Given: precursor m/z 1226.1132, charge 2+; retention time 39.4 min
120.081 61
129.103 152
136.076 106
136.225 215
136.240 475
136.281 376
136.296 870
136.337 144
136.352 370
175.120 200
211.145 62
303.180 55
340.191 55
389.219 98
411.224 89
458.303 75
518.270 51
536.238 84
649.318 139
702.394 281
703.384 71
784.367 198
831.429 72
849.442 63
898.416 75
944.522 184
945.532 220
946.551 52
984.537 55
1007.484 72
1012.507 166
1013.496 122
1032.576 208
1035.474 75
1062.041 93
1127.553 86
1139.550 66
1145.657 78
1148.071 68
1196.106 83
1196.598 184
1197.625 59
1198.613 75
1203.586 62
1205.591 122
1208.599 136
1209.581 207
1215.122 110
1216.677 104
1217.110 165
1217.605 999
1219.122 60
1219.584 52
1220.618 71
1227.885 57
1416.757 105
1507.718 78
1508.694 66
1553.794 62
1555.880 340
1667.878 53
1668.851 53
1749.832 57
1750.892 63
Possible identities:
1. FIQMLENHPVFELEALGASQR with a sodium ion in place of a proton (+21.982 Da); the site is not settled (prob. 90%)
Organism: Methanococcus maripaludis
Neutral mass: 2450.212 Da
Peak identities:
p-17^2 1217.605
y7 702.394
y9 iso1 945.532
y1 175.120
b6 784.367
y9 944.522
p-18^2 1217.110
y13 1416.757
b3 389.219
b12 1507.718
b7 898.416
b8 1035.474
y8 831.429
a8 1007.484
y11 1220.618
y14 1553.794
imm. F 120.081
b14 1749.832
y2 303.180
y15 1667.878
y5 518.270

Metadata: Organisms in this study: Nitratidesulfovibrio vulgaris str. Hildenborough and Methanococcus maripaludis S2. The sample: treatment: monoculture; material: whole cells; medium: CCMA medium, anaerobic, 37 °C; time: stationary phase. Proteins were subjected to digestion with trypsin. Run on Orbitrap Exploris 480, fragmented with HCD.